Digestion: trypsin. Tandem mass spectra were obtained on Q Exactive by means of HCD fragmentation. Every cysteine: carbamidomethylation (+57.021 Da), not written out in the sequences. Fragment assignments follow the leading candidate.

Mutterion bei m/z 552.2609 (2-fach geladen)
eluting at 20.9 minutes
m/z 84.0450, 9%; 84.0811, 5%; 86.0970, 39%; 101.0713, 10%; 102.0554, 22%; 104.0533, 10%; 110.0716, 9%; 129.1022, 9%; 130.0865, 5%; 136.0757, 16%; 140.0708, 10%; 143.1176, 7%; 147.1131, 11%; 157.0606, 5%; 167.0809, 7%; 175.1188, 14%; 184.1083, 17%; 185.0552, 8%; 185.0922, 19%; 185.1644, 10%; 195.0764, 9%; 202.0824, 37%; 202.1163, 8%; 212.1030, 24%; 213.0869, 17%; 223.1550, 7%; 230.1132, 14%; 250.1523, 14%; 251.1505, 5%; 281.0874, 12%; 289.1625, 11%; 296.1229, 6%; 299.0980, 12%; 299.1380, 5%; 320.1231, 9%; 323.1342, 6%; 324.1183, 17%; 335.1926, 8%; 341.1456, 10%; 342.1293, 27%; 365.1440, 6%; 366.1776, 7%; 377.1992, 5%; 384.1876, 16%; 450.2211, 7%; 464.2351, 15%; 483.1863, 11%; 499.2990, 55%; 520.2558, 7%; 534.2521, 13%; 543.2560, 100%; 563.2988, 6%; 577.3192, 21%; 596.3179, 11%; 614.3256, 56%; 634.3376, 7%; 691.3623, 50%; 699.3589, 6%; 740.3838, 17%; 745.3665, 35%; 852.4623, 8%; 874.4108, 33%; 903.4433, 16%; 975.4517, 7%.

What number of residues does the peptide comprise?
Its length is 9 residues.

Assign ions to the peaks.
y1 +R = 175.1188 | y2 +N = 289.1625 | y4 +PL = 499.2990 | y4(2+) = 250.1523 | y5 +S[+27.9949] = 614.3256 | y6 +M = 745.3665 | y7 +E = 874.4108 | y8 +T = 975.4517 | b2 +QT = 230.1132 | y5-H2O = 596.3179 | b2-H2O = 212.1030 | b2-NH3 = 213.0869 | b3-H2O = 341.1456 | b3-NH3 = 342.1293 | a1 = 101.0713 | a2 = 202.1163 | precursor-H2O(2+) = 543.2560 | imm(E-H2O) = 84.0450 | imm(L/I) = 86.0970 | imm(E) = 102.0554 | imm(M) = 104.0533

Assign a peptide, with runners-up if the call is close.
1. QTEMS[+27.9949]PLNR: 0.90